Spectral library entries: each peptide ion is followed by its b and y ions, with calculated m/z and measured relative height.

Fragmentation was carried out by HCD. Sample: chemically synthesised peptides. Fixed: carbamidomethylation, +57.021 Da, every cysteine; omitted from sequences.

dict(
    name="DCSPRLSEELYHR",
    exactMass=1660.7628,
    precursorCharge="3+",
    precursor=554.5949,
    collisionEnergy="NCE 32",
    peakList=[
    (156.593, 1, "y(2)^2"),
    (175.119, 9, "y(1)"),
    (238.124, 3, "y(3)^2"),
    (276.065, 12, "b(2)"),
    (294.666, 3, "y(4)^2"),
    (312.178, 8, "y(2)"),
    (359.188, 1, "y(5)^2"),
    (363.097, 2, "b(3)"),
    (475.241, 22, "y(3)"),
    (537.730, 1, "b(9)^2"),
    (588.325, 13, "y(4)"),
    (601.817, 3, "y(9)^2"),
    (650.344, 51, "y(10)^2"),
    (693.860, 100, "y(11)^2"),
    (717.368, 8, "y(5)"),
    (729.335, 1, "b(6)"),
    (773.875, 5, "y(12)^2"),
    (816.367, 2, "b(7)"),
    (846.410, 3, "y(6)"),
    (933.442, 2, "y(7)"),
    (945.409, 4, "b(8)"),
    (1074.452, 8, "b(9)"),
    (1187.536, 2, "b(10)")
]
)

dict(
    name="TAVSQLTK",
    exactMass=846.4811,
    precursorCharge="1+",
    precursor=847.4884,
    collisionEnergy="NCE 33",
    peakList=[
    (147.113, 19, "y(1)"),
    (173.092, 57, "b(2)"),
    (248.160, 45, "y(2)"),
    (272.160, 63, "b(3)"),
    (359.193, 29, "b(4)"),
    (361.245, 59, "y(3)"),
    (487.251, 42, "b(5)"),
    (489.303, 24, "y(4)"),
    (576.335, 100, "y(5)"),
    (600.335, 36, "b(6)"),
    (675.404, 34, "y(6)"),
    (701.383, 15, "b(7)")
]
)

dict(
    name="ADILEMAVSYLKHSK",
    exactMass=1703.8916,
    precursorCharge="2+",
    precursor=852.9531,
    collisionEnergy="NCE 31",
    peakList=[
    (147.113, 10, "y(1)"),
    (187.071, 8, "b(2)"),
    (234.145, 23, "y(2)"),
    (300.155, 100, "b(3)"),
    (371.204, 54, "y(3)"),
    (413.239, 32, "b(4)"),
    (499.299, 27, "y(4)"),
    (516.795, 3, "y(9)^2"),
    (542.282, 41, "b(5)"),
    (582.316, 5, "y(10)^2"),
    (612.383, 14, "y(5)"),
    (646.837, 11, "y(11)^2"),
    (673.323, 17, "b(6)"),
    (703.379, 21, "y(12)^2"),
    (736.384, 2, "b(13)^2"),
    (744.360, 20, "b(7)"),
    (759.921, 15, "y(13)^2"),
    (775.446, 24, "y(6)"),
    (779.900, 7, "b(14)^2"),
    (817.435, 3, "y(14)^2"),
    (843.428, 9, "b(8)"),
    (862.478, 74, "y(7)"),
    (930.460, 3, "b(9)"),
    (961.547, 55, "y(8)"),
    (1032.584, 69, "y(9)"),
    (1163.624, 64, "y(10)"),
    (1206.608, 3, "b(11)"),
    (1292.667, 54, "y(11)"),
    (1405.751, 15, "y(12)")
]
)

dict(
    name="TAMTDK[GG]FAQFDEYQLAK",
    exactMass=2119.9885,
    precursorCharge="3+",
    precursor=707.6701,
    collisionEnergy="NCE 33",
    peakList=[
    (147.113, 22, "y(1)"),
    (173.092, 100, "b(2)"),
    (218.150, 28, "y(2)"),
    (304.133, 11, "b(3)"),
    (331.234, 35, "y(3)"),
    (405.180, 4, "b(4)"),
    (459.293, 26, "y(4)"),
    (490.729, 2, "b(8)^2"),
    (507.251, 3, "y(8)^2"),
    (520.207, 6, "b(5)"),
    (622.356, 36, "y(5)"),
    (751.398, 37, "y(6)"),
    (762.345, 8, "b(6)"),
    (801.402, 5, "y(12)^2"),
    (858.915, 6, "y(13)^2"),
    (866.425, 66, "y(7)"),
    (909.413, 12, "b(7)"),
    (974.959, 3, "y(15)^2"),
    (980.451, 10, "b(8)"),
    (1013.494, 82, "y(8)"),
    (1108.509, 4, "b(9)"),
    (1141.552, 32, "y(9)"),
    (1212.589, 48, "y(10)"),
    (1359.658, 33, "y(11)")
]
)

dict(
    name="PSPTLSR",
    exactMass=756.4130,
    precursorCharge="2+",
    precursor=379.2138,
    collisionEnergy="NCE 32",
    peakList=[
    (175.119, 18, "y(1)"),
    (185.092, 19, "b(2)"),
    (287.171, 15, "y(5)^2"),
    (375.235, 29, "y(3)"),
    (476.283, 36, "y(4)"),
    (573.336, 100, "y(5)"),
    (660.367, 42, "y(6)")
]
)

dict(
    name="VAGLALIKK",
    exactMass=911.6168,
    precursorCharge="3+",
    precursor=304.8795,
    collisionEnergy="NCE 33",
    peakList=[
    (147.113, 53, "y(1)"),
    (171.113, 53, "b(2)"),
    (228.134, 27, "b(3)"),
    (275.208, 100, "y(2)"),
    (286.710, 7, "y(5)^2"),
    (341.218, 5, "b(4)"),
    (343.252, 5, "y(6)^2"),
    (371.763, 4, "y(7)^2"),
    (388.292, 45, "y(3)"),
    (501.376, 36, "y(4)"),
    (572.413, 91, "y(5)"),
    (685.497, 6, "y(6)"),
    (742.519, 13, "y(7)")
]
)